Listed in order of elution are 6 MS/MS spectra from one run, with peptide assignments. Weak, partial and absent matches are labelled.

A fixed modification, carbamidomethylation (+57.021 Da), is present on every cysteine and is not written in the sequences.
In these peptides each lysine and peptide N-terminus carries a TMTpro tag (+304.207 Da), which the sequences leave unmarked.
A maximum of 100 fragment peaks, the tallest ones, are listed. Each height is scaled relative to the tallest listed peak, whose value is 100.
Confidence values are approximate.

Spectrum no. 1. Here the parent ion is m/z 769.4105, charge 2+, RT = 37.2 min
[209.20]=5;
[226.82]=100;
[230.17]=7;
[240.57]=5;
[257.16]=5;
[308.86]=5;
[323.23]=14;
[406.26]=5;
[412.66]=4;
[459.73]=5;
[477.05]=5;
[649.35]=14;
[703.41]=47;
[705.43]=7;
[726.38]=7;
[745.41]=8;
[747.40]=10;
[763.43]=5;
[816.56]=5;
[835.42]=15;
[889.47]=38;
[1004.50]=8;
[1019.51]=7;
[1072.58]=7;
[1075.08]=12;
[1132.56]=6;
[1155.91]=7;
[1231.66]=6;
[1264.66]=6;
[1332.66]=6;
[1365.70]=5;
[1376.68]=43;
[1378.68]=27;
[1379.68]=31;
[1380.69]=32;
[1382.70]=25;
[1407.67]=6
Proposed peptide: TQDADTTVQVR (almost certain, 99%)
Mass error: -0.3 ppm; From protein: Cell wall surface anchor family protein (Bd2133, Q6ML84); Precursor neutral mass: 1536.806 Da
Peak identities: 703.41 (y6); 889.47 (y8); 1004.50 (y9); 1132.56 (y10); 406.26 (b1); 649.35 (b3); 835.42 (b5); 1264.66 (b9); 257.16 (y2-NH3); 1019.51 (b7-H2O)

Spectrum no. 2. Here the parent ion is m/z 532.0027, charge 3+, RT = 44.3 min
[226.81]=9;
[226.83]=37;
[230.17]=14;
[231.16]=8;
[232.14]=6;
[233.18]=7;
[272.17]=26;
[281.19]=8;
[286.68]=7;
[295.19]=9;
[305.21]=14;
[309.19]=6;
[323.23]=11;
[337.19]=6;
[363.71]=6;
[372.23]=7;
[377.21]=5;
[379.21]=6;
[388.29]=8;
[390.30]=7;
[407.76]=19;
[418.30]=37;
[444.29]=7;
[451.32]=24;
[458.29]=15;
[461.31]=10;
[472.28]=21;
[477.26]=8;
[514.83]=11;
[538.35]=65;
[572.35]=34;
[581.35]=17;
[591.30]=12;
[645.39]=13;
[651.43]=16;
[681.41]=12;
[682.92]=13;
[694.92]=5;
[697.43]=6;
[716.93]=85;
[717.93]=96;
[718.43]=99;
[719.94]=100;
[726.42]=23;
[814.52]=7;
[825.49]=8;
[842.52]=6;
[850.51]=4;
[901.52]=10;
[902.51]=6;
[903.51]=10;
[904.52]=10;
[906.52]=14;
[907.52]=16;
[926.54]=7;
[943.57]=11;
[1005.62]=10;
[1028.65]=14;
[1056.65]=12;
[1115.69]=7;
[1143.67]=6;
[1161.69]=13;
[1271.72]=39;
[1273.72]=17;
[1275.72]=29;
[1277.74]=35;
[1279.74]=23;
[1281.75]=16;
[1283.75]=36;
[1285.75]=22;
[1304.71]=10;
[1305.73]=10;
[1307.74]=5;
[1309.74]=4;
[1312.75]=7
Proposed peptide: RQPGVTISK (almost certain, 99%)
Mass error: +0.2 ppm; From protein: Putative amidohydrolase (Bd0943, Q6MPB5); Precursor neutral mass: 1592.986 Da
Peak identities: 451.32 (y1); 538.35 (y2); 651.43 (y3); 1005.62 (y7); 461.31 (b1); 231.16 (b1^2+); 295.19 (b2^2+); 372.23 (b4^2+); 842.52 (b5); 943.57 (b6); 472.28 (b6^2+); 1056.65 (b7); 1143.67 (b8); 572.35 (b8^2+); 286.68 (b2-NH3^2+); 726.42 (b4-NH3); 363.71 (b4-NH3^2+); 825.49 (b5-NH3); 926.54 (b6-NH3); 814.52 (a5); 1028.65 (a7); 1115.69 (a8); 305.21 (intact tag)

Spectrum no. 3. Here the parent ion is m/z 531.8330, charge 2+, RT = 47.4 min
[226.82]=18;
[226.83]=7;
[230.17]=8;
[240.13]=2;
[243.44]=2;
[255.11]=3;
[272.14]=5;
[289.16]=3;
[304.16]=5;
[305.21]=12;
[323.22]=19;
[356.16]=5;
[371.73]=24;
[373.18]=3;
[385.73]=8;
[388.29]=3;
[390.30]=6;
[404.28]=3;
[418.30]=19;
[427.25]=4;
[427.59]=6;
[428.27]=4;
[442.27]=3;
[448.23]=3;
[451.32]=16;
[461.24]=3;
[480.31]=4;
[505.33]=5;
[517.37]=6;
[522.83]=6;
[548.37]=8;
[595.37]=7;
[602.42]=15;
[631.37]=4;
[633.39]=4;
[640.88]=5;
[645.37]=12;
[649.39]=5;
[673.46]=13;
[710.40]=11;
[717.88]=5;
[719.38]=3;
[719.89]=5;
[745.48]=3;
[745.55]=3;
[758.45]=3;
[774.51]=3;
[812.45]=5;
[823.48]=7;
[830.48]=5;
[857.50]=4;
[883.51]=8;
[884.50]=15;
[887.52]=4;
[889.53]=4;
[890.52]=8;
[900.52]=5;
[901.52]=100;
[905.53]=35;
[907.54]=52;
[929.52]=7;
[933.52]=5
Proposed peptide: IIAATNR (about even, 40%) or LIAATNR (less likely, 35%)
The I/L forms fit the peaks equally well.
Precursor neutral mass: 1061.651 Da
Peak identities, assuming the first: 289.16 (y2); 461.24 (y4); 645.37 (y6); 418.30 (b1); 602.42 (b3); 673.46 (b4); 774.51 (b5); 272.14 (y2-NH3); 373.18 (y3-NH3); 390.30 (a1); 522.83 (precursor-H2O^2+); 305.21 (intact tag)

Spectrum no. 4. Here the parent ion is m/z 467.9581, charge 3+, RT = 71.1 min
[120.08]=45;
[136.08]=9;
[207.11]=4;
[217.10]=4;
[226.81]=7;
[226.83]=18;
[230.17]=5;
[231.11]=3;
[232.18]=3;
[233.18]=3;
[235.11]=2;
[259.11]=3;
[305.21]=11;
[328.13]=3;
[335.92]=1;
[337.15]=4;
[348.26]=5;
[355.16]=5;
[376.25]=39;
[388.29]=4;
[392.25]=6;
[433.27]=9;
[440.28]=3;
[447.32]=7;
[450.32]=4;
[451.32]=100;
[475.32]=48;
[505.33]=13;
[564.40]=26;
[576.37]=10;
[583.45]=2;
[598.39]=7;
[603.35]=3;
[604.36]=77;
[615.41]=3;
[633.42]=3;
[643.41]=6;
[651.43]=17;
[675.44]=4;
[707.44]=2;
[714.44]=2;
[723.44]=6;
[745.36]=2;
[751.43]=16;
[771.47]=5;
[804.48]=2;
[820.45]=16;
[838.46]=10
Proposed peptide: AVEFSLK (almost certain, 98%)
Mass error: +0.0 ppm; From protein: DUF1585 domain-containing protein (Bd2532, Q6MK78); Precursor neutral mass: 1400.852 Da
Peak identities: 451.32 (y1); 564.40 (y2); 651.43 (y3); 376.25 (b1); 475.32 (b2); 604.36 (b3); 751.43 (b4); 838.46 (b5); 633.42 (y3-H2O); 820.45 (b5-H2O); 348.26 (a1); 447.32 (a2); 576.37 (a3); 723.44 (a4); 207.11 (FS-CO internal); 217.10 (FS-H2O internal); 235.11 (FS internal); 120.08 (F immonium); 305.21 (intact tag)

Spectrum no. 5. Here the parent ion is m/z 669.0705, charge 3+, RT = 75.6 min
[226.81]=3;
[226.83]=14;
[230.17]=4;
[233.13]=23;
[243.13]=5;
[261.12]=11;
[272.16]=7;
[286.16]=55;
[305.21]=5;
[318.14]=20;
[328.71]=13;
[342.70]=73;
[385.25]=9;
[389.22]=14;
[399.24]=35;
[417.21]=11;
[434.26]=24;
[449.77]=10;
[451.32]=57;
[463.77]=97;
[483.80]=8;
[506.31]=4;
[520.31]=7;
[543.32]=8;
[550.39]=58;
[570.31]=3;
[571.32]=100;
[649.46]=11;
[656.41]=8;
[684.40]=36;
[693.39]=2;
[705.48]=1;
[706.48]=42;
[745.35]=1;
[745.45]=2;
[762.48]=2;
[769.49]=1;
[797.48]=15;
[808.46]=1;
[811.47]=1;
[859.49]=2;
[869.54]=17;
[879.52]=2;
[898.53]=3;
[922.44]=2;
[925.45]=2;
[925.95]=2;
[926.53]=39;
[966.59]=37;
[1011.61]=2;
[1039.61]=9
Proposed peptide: EHIIEIPYGVVK (almost certain, 99%)
Mass error: -0.4 ppm; From protein: Mannose-1-phosphate guanyltransferase (Bd1685, Q6MME9); Precursor neutral mass: 2004.190 Da
Peak identities: 451.32 (y1); 550.39 (y2); 649.46 (y3); 706.48 (y4); 869.54 (y5); 966.59 (y6); 483.80 (y6^2+); 434.26 (b1); 571.32 (b2); 286.16 (b2^2+); 684.40 (b3); 342.70 (b3^2+); 797.48 (b4); 399.24 (b4^2+); 926.53 (b5); 463.77 (b5^2+); 1039.61 (b6); 520.31 (b6^2+); 543.32 (a2); 656.41 (a3); 769.49 (a4); 898.53 (a5); 1011.61 (a6); 233.13 (PY-CO internal); 243.13 (IE internal); 261.12 (PY internal); 318.14 (PYG internal); 417.21 (PYGV internal); 305.21 (intact tag)

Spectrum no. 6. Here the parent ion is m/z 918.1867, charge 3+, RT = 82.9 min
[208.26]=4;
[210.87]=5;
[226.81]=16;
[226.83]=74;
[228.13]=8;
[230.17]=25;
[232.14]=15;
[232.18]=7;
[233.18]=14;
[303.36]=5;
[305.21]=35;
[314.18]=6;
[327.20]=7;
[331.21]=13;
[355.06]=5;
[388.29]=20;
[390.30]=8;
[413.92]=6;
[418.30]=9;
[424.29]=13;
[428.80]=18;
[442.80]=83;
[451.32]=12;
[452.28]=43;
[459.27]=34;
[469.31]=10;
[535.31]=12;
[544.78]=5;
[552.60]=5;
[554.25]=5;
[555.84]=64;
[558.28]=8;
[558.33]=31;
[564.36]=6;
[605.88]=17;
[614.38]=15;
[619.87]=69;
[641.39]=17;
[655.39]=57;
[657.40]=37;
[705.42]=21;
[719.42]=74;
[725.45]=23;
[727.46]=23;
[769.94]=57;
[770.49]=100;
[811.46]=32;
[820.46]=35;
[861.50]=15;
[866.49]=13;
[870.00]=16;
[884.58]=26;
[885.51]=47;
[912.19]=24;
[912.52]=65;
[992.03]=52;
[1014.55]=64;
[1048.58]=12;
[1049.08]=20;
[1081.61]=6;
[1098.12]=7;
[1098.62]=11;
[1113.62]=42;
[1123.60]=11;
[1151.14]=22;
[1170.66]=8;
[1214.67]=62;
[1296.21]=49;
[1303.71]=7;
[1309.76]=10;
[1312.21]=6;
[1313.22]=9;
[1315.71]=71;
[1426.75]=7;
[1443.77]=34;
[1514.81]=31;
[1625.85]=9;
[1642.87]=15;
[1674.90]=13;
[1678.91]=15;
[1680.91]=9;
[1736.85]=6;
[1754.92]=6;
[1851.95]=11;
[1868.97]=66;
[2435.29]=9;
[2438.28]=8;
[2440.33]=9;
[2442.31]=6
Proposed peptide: FKPEQAQTTVEDIVVQVGR (almost certain, 99%)
Mass error: -1.2 ppm; From protein: DNA ligase (ligA, Q6MRL9); Precursor neutral mass: 2751.538 Da
Peak identities: 232.14 (y2); 331.21 (y3); 459.27 (y4); 558.33 (y5); 657.40 (y6); 770.49 (y7); 885.51 (y8); 1014.55 (y9); 1113.62 (y10); 1214.67 (y11); 1315.71 (y12); 1443.77 (y13); 1514.81 (y14); 1642.87 (y15); 1868.97 (y17); 1151.14 (y18^2+); 452.28 (b1); 884.58 (b2); 442.80 (b2^2+); 555.84 (b4^2+); 619.87 (b5^2+); 1309.76 (b6); 655.39 (b6^2+); 719.42 (b7^2+); 769.94 (b8^2+); 820.46 (b9^2+); 870.00 (b10^2+); 992.03 (b12^2+); 1048.58 (b13^2+); 1098.12 (b14^2+); 314.18 (y3-NH3); 1426.75 (y13-NH3); 1625.85 (y15-NH3); 1851.95 (y17-NH3); 811.46 (b9-H2O^2+); 861.50 (b10-NH3^2+); 424.29 (a1); 912.19 (precursor-H2O^3+); 912.52 (precursor-NH3^3+); 228.13 (VQ internal); 327.20 (VVQ internal); 554.25 (PEQAQ internal); 305.21 (intact tag); 1049.08 (b13^2+ 13C); 1098.62 (b14^2+ 13C)

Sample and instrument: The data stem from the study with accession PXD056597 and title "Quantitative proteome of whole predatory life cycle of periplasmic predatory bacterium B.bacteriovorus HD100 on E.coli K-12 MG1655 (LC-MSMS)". The sample was sourced from Bdellovibrio bacteriovorus HD100. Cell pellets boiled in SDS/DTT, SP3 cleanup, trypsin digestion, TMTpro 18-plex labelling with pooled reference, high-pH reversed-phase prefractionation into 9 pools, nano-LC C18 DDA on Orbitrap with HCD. Sample details: strain: HD100 and K-12 MG1655; material: cell pellet; genotype: wild type; medium: Ca/HEPES buffer. Protein cleavage by trypsin. The measurements were made on Orbitrap Fusion Lumos.